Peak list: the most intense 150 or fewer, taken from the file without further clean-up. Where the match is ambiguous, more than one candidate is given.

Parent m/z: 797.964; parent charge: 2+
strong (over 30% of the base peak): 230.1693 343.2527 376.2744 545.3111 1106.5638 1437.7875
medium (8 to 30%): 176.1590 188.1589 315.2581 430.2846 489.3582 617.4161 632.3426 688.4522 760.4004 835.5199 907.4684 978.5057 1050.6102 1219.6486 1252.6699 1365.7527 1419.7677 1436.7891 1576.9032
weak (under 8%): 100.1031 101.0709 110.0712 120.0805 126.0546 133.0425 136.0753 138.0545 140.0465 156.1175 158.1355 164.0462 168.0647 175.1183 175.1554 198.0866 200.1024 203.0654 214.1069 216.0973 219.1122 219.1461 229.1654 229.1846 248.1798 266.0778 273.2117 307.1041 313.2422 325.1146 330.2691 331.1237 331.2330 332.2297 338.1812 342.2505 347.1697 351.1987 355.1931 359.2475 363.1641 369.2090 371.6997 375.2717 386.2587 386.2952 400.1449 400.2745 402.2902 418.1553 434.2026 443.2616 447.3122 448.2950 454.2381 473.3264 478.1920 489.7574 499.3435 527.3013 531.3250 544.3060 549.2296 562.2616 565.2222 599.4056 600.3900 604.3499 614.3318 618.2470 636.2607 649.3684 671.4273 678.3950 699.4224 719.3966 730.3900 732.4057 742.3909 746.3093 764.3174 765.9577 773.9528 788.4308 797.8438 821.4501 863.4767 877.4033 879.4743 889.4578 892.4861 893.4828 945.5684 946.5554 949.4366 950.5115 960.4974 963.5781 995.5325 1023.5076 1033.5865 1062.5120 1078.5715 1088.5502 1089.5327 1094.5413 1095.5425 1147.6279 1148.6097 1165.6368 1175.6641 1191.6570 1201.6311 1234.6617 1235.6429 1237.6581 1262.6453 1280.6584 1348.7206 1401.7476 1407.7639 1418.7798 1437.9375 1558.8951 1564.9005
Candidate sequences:
1. (tmt)-ISDSQFAQIK(tmt) (99%)
Modified residues: a TMT 6/10/11-plex tag on the N-terminus and a TMT 6/10/11-plex tag on K10; Molecular formula: C66[13C]8H121N15[15N]2O21; Calculated monoisotopic mass: 1593.9132 Da
Marked peaks: 101.0709 (Q immonium) | 120.0805 (F immonium) | 198.0866 (SQ-H2O internal) | 200.1024 (AQ internal) | 203.0654 (SD internal) | 216.0973 (SQ internal) | 219.1122 (FA internal) | 230.1693 (whole tag) | 315.2581 (a1+) | 331.1237 (DSQ internal) | 343.2527 (b1+) | 347.1697 (QFA internal) | 359.2475 (y1-NH3+) | 363.1641 (SQF internal) | 376.2744 (y1+) | 402.2902 (a2+) | 418.1553 (SDSQ internal) | 430.2846 (b2+) | 434.2026 (SQFA internal) | 478.1920 (DSQF internal) | 489.3582 (y2+) | 527.3013 (b3-H2O+) | 545.3111 (b3+) | 599.4056 (y3-H2O+) | 600.3900 (y3-NH3+) | 604.3499 (a4+) | 614.3318 (b4-H2O+) | 617.4161 (y3+) | 632.3426 (b4+) | 671.4273 (y4-NH3+) | 688.4522 (y4+) | 732.4057 (a5+) | 742.3909 (b5-H2O+) | 760.4004 (b5+) | 835.5199 (y5+) | 879.4743 (a6+) | 889.4578 (b6-H2O+) | 907.4684 (b6+) | 946.5554 (y6-NH3+) | 950.5115 (a7+) | 960.4974 (b7-H2O+) | 963.5781 (y6+) | 978.5057 (b7+) | 1033.5865 (y7-NH3+) | 1050.6102 (y7+) | 1078.5715 (a8+) | 1088.5502 (b8-H2O+) | 1089.5327 (b8-NH3+) | 1106.5638 (b8+) | 1147.6279 (y8-H2O+) | 1148.6097 (y8-NH3+) | 1165.6368 (y8+) | 1191.6570 (a9+) | 1201.6311 (b9-H2O+) | 1219.6486 (b9+) | 1234.6617 (y9-H2O+) | 1235.6429 (y9-NH3+) | 1252.6699 (y9+)

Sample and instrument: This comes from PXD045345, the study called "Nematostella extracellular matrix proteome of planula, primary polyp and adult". Sample source (organism): Nematostella vectensis. Sample conditions: material: decellularized mesoglea (extracellular matrix). Digested with trypsin. The peptides were measured on Q Exactive.